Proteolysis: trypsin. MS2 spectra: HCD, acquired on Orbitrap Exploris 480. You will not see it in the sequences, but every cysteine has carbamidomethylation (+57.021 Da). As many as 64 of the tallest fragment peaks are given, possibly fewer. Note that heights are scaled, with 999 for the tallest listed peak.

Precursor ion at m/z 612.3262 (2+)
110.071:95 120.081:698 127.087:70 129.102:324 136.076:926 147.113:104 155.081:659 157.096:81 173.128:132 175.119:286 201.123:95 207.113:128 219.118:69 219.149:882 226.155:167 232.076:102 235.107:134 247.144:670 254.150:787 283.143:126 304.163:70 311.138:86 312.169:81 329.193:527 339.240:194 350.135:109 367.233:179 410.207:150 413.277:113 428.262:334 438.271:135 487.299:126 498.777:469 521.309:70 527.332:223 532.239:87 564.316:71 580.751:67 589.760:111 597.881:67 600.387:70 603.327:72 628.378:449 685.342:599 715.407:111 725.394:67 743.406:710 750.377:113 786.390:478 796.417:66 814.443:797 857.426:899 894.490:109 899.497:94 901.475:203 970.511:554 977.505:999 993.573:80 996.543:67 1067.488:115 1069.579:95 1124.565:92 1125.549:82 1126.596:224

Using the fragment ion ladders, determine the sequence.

Precursor at m/z 612.3262 and 2+, hence neutral mass 1222.638 Da.

y ions read from the C-terminal end; the starting point is water plus a proton (19.018):
y1 175.119: +156.101 = R
y3 329.193: +154.074 = possibly G + P
y4 428.262: +99.069 = V
y5 527.332: +99.070 = V
y6 628.378: +101.046 = T
y7 743.406: +115.028 = D
y8 814.443: +71.037 = A
y9 977.505: +163.062 = Y
y10 1124.565: +147.060 = F
MH+ minus the last y ion: 99.08 = V

b-ion ladder, read starting at the N-terminus, from a single proton (1.007):
b2 247.144: +246.137 = possibly F + V
b3 410.207: +163.063 = Y

The steps fix VFYADTVV(154.074 Da)R, where a mass stands for residues that they leave open.

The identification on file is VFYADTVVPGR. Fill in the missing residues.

PG accounts for the 154.074 gap (calc. 154.074).
The peptide's calculated mass is 1222.635 Da.

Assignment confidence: secure
Peak annotations:
120.081,imm F
127.087,int(PG-CO)
136.076,imm Y
155.081,int(PG)
173.128,int(TV-CO)
175.119,y1
201.123,int(TV)
207.113,int(YA-CO)
219.149,a2
235.107,int(YA)
247.144,b2
254.150,int(VPG)
283.143,int(FY-CO)
311.138,int(FY)
312.169,y3-NH3
329.193,y3
350.135,int(YAD)
410.207,b3
428.262,y4
527.332,y5
628.378,y6
725.394,y7-H2O
743.406,y7
814.443,y8
977.505,y9
1124.565,y10